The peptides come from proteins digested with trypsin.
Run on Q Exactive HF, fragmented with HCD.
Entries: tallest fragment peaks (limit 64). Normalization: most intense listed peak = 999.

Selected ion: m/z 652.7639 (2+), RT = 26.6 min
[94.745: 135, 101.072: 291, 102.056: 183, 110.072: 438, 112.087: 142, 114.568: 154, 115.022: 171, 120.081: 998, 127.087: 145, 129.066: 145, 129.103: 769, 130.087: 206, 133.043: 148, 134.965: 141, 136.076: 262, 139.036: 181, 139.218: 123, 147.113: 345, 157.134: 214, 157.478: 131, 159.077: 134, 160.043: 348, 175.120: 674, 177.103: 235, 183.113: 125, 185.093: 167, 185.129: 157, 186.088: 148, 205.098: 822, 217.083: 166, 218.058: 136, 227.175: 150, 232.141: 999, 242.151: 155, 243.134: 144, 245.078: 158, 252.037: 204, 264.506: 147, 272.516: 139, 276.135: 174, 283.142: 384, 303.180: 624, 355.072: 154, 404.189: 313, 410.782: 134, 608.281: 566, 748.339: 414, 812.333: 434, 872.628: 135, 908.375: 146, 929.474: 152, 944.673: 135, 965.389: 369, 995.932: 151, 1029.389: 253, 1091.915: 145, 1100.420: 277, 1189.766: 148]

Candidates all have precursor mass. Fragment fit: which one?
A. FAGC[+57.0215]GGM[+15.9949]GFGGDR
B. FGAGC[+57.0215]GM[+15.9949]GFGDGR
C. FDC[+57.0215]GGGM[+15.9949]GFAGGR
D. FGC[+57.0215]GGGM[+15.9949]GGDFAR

Option: B; peptide: FGAGC[+57.0215]GM[+15.9949]GFGDGR. For the b and y ions, the match counts are 6 for A, 9 for B, 2 for C and 3 for D.

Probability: 0.99
Peaks accounted for: 175.120 -> y1; 232.141 -> y2; 404.189 -> y4; 608.281 -> y6; 812.333 -> y8; 1029.389 -> y10; 1100.420 -> y11; 205.098 -> b2; 276.135 -> b3; 748.339 -> y8-CH4SO; 908.375 -> y9-CH4SO; 965.389 -> y10-CH4SO; 177.103 -> a2; 186.088 -> int GAG; 112.087 -> imm(R-NH3); 120.081 -> imm(F); 133.043 -> imm(C(cam))